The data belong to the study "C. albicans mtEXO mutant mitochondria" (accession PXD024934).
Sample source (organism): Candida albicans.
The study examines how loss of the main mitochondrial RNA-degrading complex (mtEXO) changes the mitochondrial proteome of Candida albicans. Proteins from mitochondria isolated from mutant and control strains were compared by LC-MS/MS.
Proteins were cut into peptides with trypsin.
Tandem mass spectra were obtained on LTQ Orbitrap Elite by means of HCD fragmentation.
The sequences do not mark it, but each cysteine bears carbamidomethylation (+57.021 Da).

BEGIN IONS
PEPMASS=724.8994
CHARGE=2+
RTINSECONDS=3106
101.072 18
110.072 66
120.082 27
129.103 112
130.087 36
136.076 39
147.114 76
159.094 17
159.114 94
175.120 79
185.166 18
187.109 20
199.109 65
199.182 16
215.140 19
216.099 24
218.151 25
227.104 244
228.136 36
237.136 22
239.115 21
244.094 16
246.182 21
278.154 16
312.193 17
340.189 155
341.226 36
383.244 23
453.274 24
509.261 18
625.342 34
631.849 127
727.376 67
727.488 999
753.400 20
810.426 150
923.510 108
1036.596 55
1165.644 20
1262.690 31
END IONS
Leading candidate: SVPEIIGQNGAHVK - 99%
Molecular formula: C63H105N19O20 | Precursor mass error: +4.1 ppm | Share of listed intensity explained: 39% | Backbone bonds with an ion: 10 of 13 | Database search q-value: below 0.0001 | Source protein: serine C-palmitoyltransferase (CAALFM_CR08640CA, Q5A325) | Position in protein: 137-150 | Taxon: Candida albicans | Order taken from the database: S1-V2, N9-A11
What each peak is:
- 101.072: imm(Q)
- 110.072: imm(H)
- 129.103: y1-18
- 130.087: y1-17
- 147.114: y1
- 159.114: a2
- 187.109: b2
- 246.182: y2
- 340.189: internal PEI
- 383.244: y3
- 453.274: internal PEII
- 625.342: y6
- 631.849: y12^2+
- 753.400: y7
- 810.426: y8
- 923.510: y9
- 1036.596: y10
- 1165.644: y11
- 1262.690: y12